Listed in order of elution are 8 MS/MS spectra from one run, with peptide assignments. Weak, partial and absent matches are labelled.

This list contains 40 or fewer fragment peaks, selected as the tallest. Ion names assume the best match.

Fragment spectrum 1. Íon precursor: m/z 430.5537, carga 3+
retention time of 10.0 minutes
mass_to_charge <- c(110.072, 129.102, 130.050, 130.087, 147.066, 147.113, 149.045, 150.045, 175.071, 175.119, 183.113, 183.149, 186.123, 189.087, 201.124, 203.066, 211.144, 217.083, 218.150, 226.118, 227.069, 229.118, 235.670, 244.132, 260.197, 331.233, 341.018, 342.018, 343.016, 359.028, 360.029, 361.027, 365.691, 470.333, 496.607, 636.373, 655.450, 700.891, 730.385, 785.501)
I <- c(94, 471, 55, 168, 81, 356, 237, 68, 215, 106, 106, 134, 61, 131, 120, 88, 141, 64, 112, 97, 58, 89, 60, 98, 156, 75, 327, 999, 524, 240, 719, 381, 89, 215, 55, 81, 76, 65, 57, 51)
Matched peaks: no ion series assigned
Ranked matches: no confident match
Observed mass: 1288.639 Da

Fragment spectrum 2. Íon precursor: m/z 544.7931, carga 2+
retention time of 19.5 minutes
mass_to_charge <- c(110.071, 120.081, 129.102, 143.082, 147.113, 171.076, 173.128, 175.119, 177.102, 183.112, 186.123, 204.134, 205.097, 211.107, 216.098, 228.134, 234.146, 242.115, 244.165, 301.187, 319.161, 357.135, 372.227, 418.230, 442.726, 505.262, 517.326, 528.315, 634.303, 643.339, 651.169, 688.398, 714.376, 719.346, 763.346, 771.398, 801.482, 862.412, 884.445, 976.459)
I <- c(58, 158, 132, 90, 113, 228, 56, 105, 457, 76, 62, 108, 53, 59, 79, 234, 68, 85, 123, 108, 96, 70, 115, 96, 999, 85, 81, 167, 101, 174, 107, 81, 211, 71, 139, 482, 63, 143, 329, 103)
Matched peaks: y1-H2O 129.102, y1 147.113, b2-NH3 183.112
Ranked matches:
* KALYAMEIK plus a sodium ion in place of a proton (+21.982 Da), site not determined - 35%
* NLM[+15.9949]VSRGAPK - 10%
* something unlisted - 55%
Different peptides fit this precursor.
Observed mass: 1087.572 Da

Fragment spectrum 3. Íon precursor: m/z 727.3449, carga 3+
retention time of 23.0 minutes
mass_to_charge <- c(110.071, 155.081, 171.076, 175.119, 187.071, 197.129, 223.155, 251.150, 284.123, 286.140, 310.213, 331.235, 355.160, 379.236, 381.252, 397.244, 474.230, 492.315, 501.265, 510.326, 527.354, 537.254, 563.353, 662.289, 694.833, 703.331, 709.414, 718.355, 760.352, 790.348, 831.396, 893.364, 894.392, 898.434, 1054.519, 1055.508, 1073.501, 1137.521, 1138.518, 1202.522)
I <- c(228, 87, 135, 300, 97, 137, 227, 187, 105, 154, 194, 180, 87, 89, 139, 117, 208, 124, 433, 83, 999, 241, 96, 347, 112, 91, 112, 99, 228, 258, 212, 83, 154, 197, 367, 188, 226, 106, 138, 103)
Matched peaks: y1 175.119, internal PP[+15.9949]GS 355.160, y4 474.230, y10²⁺ 537.254, y6 662.289, y7 790.348, y10 1073.501
Ranked matches:
* GAAGPP[+15.9949]GPP[+15.9949]GSAGTP[+15.9949]GLQGMP[+15.9949]GER - 30%
* something unlisted - 70%
Observed mass: 2179.013 Da

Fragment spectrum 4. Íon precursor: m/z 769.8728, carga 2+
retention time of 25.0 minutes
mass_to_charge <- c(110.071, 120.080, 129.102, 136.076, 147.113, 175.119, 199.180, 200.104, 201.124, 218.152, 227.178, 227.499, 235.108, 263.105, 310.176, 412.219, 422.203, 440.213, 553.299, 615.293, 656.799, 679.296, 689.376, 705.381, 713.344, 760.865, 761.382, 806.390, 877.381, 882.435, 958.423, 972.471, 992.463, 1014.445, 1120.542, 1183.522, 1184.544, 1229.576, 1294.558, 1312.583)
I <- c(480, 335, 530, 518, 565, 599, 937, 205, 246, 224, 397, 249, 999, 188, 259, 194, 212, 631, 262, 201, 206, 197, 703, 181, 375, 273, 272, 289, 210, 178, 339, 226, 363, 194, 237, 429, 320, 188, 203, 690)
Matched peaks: immonium H 110.071, y1-H2O 129.102, immonium Y 136.076, y1 147.113, a2 199.180, b2 227.178, y2 310.176, b11²⁺ 615.293, y11²⁺ 656.799, b6 679.296, y12²⁺ 713.344, parent-H2O²⁺ 760.865, y10 1183.522, b11 1229.576, y11-H2O 1294.558, y11 1312.583
Ranked matches:
* LLEGEDAHLTQYK plus a sodium ion in place of a proton (+21.982 Da), site not determined - 90%
Observed mass: 1537.731 Da

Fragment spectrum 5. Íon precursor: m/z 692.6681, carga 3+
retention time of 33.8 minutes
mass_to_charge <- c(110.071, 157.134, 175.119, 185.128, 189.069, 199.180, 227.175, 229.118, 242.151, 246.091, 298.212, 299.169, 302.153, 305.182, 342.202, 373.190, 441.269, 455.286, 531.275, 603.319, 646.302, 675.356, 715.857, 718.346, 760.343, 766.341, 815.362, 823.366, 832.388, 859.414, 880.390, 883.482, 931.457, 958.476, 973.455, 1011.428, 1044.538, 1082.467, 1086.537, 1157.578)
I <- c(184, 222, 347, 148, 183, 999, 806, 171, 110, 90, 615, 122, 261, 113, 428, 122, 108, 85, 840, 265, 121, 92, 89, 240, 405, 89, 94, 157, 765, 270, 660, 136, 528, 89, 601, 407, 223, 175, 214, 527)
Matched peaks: immonium H 110.071, y1 175.119, b2 246.091, y13²⁺ 715.857, y16²⁺ 859.414
Ranked matches:
* MNLASEPQEALHIGSAHN[+0.9840]R - 20%
* MNLASEPQ[+0.9840]EALHIGSAHNR - 5%
* something unlisted - 75%
Positional isomers that this scan does not fully resolve.
Observed mass: 2074.982 Da

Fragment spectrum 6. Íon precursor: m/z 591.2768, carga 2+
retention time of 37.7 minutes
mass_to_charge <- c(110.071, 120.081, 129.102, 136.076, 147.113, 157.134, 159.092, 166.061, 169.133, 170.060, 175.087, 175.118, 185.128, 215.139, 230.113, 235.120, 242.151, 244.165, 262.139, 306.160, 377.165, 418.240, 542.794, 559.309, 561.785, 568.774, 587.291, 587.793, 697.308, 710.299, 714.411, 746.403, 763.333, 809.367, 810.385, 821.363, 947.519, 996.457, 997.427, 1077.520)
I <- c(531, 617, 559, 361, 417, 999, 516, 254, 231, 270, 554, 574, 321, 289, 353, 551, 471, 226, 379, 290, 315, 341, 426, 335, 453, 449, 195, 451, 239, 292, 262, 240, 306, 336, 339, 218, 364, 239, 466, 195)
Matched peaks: immonium F 120.081, y1-H2O 129.102, y1 147.113, a2 157.134, b2 185.128, b3 242.151, y2 262.139, y3 377.165, b6 587.291, y6 710.299, y7 809.367, y9 997.427
Ranked matches:
* ALGMVDAFN[+0.9840]DK - 99%
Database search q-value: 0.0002 | Observed mass: 1180.539 Da

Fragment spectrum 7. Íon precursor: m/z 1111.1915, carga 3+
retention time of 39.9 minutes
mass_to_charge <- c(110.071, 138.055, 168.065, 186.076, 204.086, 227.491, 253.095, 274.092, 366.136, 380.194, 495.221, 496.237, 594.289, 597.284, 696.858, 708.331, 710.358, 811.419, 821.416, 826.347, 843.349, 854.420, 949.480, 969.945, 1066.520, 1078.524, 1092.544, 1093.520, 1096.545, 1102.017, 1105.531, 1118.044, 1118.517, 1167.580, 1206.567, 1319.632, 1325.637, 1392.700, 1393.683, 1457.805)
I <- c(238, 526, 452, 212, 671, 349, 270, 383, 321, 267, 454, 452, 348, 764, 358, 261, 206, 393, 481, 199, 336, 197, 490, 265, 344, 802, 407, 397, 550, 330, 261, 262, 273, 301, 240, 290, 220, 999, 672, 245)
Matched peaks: immonium H 110.071, internal HD 253.095, b3 380.194, b4 495.221, y4 496.237, b5 594.289, y5 597.284, y12²⁺ 696.858, b6 708.331, y7 811.419, b7 821.416, b8 949.480, b17²⁺ 969.945, b9-H2O 1078.524, b9 1096.545, y10 1167.580, y12 1392.700
Ranked matches:
* LEHDVNIQFPDKDDGSQPQDQITITGYEK isolated at M+1 - 65%
* LEHDVNIQFPDKDDGSQPQ[+0.9840]DQITITGYEK - 15%
* LEHDVNIQFPDKDDGSQ[+0.9840]PQDQITITGYEK - 5%
* something unlisted - 15%
Observed mass: 3330.553 Da (M+1 peak)

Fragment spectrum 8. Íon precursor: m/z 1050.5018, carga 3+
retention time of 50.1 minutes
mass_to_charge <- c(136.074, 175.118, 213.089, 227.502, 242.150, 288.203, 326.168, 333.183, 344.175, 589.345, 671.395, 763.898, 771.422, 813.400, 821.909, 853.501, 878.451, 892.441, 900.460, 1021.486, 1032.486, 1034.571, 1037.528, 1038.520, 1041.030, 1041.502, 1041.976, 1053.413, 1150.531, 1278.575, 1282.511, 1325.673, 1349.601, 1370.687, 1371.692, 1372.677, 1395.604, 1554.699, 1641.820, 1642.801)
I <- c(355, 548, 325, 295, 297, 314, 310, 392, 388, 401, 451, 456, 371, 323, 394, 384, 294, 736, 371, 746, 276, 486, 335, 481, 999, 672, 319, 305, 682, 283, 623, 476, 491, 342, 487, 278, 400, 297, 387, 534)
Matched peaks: immonium Y 136.074, y1 175.118, y2 288.203, y6-NH3²⁺ 344.175, y5 589.345, b6 671.395, b8-H2O 853.501, y8 892.441, y9 1021.486, b9 1034.571, y10 1150.531, y11 1278.575, b11 1325.673, y12 1349.601
Ranked matches:
* LAHHLVSLYYQSEEEAQEEGMDMAVLR isolated at M+1 - 90%
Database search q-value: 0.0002 | Observed mass: 3148.484 Da (M+1 peak)

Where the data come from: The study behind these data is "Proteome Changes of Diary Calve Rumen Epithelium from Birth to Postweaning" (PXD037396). The sample originates from Bos taurus. Recorded for this sample: strain: Holstein; material: rumen epithelium. The peptides result from digestion with trypsin. Data were collected with HCD fragmentation on Q Exactive HF.